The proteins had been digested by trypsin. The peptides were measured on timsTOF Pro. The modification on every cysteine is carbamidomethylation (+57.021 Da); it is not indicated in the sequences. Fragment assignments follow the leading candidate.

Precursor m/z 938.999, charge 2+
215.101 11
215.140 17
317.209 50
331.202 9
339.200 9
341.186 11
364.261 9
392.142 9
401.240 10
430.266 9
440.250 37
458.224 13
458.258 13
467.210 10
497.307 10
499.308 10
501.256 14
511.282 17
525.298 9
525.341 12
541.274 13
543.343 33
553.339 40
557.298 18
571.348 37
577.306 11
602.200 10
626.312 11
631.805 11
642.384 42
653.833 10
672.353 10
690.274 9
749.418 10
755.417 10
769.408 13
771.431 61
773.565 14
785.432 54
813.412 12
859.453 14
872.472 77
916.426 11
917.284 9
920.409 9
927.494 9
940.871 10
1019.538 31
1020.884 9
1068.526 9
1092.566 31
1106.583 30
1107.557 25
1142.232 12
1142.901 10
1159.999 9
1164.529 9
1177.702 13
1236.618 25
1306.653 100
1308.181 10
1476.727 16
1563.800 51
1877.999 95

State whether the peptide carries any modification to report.
No reportable modification.

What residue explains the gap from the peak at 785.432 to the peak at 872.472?
The spacing comes out at 87.040. That corresponds to serine (S), residue mass 87.032.

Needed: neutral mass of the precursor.
1875.983 Da, where the mass equals 2 times (m/z − 1.00728).

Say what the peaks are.
y_7 785.432, y_8 872.472, y_9 1019.538, y_10 1106.583, y_12 1306.653, y_12 2+ 653.833, y_15 1563.800, b_2 215.140, b_4 401.240, b_5 458.258, b_6 571.348, b_7 642.384, b_8 771.431, b_11 1092.566, b_5-H2O 440.250, b_6-H2O 553.339, a_5 430.266

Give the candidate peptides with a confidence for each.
{"TIVSGIAESFSPEEIIGK": 0.99}

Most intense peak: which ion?
For m/z 1306.653, the assignment is y_12: the last 12 residues (AESFSPEEIIGK), charge 1+.

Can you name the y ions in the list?
y7, y8, y9, y10, y12 and y15.